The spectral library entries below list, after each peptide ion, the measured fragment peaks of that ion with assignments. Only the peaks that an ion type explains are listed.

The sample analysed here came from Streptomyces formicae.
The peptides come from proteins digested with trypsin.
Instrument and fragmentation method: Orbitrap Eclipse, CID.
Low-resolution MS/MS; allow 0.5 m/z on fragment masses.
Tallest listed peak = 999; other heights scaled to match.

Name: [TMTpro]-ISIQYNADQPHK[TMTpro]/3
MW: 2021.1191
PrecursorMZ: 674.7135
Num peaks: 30
334.1 180 y6 3+
343.2 611 y3 2+
407.4 124 y4 2+
418.3 249 b1
451.3 640 y1
452.3 96 y1 isotope
465.1 73 y5 2+
500.2 217 y6 2+
505.4 72 b2
547.9 448 b7 2+
588.3 272 y2
600.3 121 b3-H2O
618.4 171 b3
638.7 105 y8 2+
685.4 999 y3
686.4 121 y3 isotope
746.5 586 b4
759.3 82 y10 2+
786.8 156 b11 2+
796.4 134 y4-NH3
802.9 538 y11 2+
813.6 98 y4
909.4 181 b5
999.4 84 y6
1023.5 244 b6
1094.6 177 b7
1209.7 676 b8
1210.6 254 b8 isotope
1337.7 609 b9
1338.6 193 b9 isotope
Posterior probability: 99%

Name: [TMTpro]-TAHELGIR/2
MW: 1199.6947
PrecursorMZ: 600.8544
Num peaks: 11
406.2 74 b1
457.3 292 b6 2+
458.3 469 y4
591.8 999 parent-H2O 2+
614.4 91 b3
724.4 101 y6
743.5 469 b4
795.4 102 y7
913.5 86 b6
1026.6 202 b7
1027.6 63 b7 isotope
Posterior probability: 99%

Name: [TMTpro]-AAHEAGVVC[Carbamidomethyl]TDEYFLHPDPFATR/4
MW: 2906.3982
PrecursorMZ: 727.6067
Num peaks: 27
292.6 207 b3 2+
357.2 452 b4 2+
376.3 107 b1
392.7 454 b5 2+
421.2 999 b6 2+
447.3 341 b2
470.8 984 b7 2+ or y8 2+
520.3 353 b8 2+
584.3 198 b3
591.3 611 y5
592.2 169 y5 isotope
600.3 150 b9 2+
682.4 112 y11 2+
708.3 133 b11 2+
746.9 181 y12 2+
773.0 331 b12 2+
803.4 737 y7
804.8 84 y13 2+
855.4 174 y14 2+
928.4 174 b14 2+
934.9 722 y15 2+
940.5 242 y8 or b7
984.4 878 y16 2+ or b15 2+
1034.0 95 y17 2+
1053.6 88 y9
1062.9 651 y18 2+
1098.5 384 y19 2+
Posterior probability: 99%

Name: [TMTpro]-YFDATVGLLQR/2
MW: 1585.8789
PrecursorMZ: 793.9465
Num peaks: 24
440.3 64 a1
468.3 252 b1
569.4 43 y5-NH3
586.4 129 y5
615.4 78 b2
685.4 73 y6
730.4 862 b3
731.4 54 b3 isotope
773.3 49 a4
784.9 169 parent-H2O 2+
857.6 999 y8
858.5 170 y8 isotope
902.4 103 b5
972.5 162 y9
973.4 47 y9 isotope
983.5 63 b6-H2O
1001.5 110 b6
1058.6 143 b7
1119.6 530 y10
1120.6 86 y10 isotope
1171.6 147 b8
1284.7 118 b9
1412.8 131 b10
1413.7 54 b10 isotope
Posterior probability: 99%

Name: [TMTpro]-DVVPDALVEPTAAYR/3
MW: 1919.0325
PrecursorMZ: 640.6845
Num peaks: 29
338.2 37 y2
339.8 69 y6 2+
404.1 28 y7 2+
409.2 40 y3
451.3 571 b6 2+
453.8 41 y8 2+
507.8 875 b7 2+
510.3 46 y9 2+
557.3 999 b8 2+
600.3 20 b3-H2O
618.4 406 b3
621.8 456 b9 2+
651.8 129 y12 2+
678.4 741 y6
679.3 201 y6 isotope
789.4 20 y7-H2O
791.9 62 b13 2+
807.4 798 y7
808.4 180 y7 isotope
888.4 25 y8-H2O
901.5 204 b6
902.3 22 b6 isotope
906.5 416 y8
907.5 115 y8 isotope
1014.5 150 b7
1015.5 52 b7 isotope
1019.5 43 y9
1113.6 22 b8
1242.6 40 b9
Posterior probability: 99%